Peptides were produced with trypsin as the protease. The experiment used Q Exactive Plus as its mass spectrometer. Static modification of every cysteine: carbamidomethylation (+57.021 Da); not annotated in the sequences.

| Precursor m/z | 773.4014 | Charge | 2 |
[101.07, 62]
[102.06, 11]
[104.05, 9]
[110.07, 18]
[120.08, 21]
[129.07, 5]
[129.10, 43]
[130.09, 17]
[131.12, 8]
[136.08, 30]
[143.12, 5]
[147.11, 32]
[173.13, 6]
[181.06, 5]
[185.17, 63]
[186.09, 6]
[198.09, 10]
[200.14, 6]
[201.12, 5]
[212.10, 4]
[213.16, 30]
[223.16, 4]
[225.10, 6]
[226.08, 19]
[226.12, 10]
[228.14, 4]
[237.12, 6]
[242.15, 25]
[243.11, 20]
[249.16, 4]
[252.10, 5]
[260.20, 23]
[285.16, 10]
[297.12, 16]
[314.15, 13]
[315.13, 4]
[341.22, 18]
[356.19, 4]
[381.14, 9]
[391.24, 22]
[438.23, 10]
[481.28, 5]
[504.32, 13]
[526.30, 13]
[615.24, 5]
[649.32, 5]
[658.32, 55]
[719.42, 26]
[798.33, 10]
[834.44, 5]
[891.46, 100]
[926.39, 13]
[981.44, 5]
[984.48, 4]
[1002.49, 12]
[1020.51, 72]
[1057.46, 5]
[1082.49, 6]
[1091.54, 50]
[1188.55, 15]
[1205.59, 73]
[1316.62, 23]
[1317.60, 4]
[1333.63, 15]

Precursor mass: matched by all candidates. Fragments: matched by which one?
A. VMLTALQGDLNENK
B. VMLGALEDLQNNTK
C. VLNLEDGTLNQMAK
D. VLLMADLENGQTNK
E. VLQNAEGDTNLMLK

The answer is E, VLQNAEGDTNLMLK. Matched b and y ion counts: 1 for A, 1 for B, 3 for C, 3 for D and 13 for E.

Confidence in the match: secure
Marked peaks:
891.46	y8
1205.59	y11
1020.51	y9
185.17	a2
101.07	imm(Q)
658.32	y12-H2O^2
1091.54	y10
129.10	y1-H2O
147.11	y1
213.16	b2
719.42	y6
242.15	internal-LQ
1316.62	y12-NH3
260.20	y2
391.24	y3
243.11	internal-QN
341.22	b3
130.09	y1-NH3
297.12	internal-NAE-H2O
1188.55	y11-NH3
526.30	b5
504.32	y4
314.15	internal-QNA
1002.49	y9-H2O
102.06	imm(E)
438.23	b4-NH3
104.05	imm(M)
186.09	internal-NA
200.14	internal-NL-CO
834.44	y7
228.14	internal-NL
315.13	internal-NAE
356.19	internal-LQN